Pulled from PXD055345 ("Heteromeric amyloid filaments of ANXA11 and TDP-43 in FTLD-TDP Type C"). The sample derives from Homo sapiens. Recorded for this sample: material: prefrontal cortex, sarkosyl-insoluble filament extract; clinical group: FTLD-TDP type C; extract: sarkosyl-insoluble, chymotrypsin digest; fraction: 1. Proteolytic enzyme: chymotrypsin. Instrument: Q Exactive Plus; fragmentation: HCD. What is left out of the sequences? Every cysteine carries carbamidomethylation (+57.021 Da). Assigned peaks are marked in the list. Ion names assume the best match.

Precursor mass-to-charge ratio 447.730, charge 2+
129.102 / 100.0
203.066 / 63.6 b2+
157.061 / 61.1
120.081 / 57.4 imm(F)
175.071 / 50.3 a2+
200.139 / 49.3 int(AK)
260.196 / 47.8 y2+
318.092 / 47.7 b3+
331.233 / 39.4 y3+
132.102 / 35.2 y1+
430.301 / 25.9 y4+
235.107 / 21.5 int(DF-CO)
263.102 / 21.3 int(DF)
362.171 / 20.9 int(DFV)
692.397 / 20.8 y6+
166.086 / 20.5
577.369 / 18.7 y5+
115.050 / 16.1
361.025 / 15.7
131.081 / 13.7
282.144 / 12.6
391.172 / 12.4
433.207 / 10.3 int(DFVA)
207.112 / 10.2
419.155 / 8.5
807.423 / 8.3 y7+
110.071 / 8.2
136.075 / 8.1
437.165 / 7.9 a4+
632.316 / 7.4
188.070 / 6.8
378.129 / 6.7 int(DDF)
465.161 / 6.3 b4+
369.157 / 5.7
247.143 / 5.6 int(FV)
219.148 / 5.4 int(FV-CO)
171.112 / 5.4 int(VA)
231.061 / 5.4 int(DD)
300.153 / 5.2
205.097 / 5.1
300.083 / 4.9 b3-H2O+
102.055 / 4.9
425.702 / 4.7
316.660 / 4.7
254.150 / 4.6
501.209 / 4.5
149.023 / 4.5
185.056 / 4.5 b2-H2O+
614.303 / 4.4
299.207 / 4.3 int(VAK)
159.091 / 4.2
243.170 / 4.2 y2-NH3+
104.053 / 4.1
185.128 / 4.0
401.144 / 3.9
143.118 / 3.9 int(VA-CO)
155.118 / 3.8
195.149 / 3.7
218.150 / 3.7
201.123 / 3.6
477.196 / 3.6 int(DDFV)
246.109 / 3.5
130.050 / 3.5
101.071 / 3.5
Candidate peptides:
1. SDDFVAKL - firm
Modifications: none | Molecular formula: C40H63N9O14 | Calculated monoisotopic mass: 893.4494 Da | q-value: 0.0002 | Protein: Ryanodine receptor 2 (RYR2, Q92736) | Protein positions: 1929-1936 | Organism: Homo sapiens